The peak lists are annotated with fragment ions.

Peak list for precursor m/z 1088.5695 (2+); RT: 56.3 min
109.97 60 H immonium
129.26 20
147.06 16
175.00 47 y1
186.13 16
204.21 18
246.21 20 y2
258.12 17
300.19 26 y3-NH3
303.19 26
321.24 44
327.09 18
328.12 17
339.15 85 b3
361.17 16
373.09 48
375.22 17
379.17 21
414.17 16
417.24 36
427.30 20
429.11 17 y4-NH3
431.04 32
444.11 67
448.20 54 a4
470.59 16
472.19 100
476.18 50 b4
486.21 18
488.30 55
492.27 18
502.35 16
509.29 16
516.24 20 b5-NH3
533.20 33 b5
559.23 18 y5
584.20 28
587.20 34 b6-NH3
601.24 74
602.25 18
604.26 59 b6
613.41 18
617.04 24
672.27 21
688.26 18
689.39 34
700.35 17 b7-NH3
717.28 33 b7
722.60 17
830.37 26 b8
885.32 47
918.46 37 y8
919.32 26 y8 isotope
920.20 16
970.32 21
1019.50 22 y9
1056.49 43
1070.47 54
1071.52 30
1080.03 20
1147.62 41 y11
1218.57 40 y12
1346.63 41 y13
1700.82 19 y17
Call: SNHHGALIQAGATPVYLEAAR
How sure: very high
Modified residues: none
Chemical formula: C95H150N30O29
Precursor mass error: +2.7 ppm
Precursor neutral mass: 2175.124 Da
Residues the ladder does not order: S1-H3, G11-A12, P14-Y16, L17-A19

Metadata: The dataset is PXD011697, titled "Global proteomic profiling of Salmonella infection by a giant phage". The material is from Salmonella phage SPN3US. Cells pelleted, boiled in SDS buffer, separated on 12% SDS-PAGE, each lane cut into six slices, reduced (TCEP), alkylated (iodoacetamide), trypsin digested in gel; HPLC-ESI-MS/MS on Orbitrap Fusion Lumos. Recorded for this sample: material: cells; medium: M9CA medium with glucose. The peptides come from proteins digested with trypsin. The instrument was Orbitrap Fusion Lumos. The fragment scans are low resolution (about ±0.5 m/z).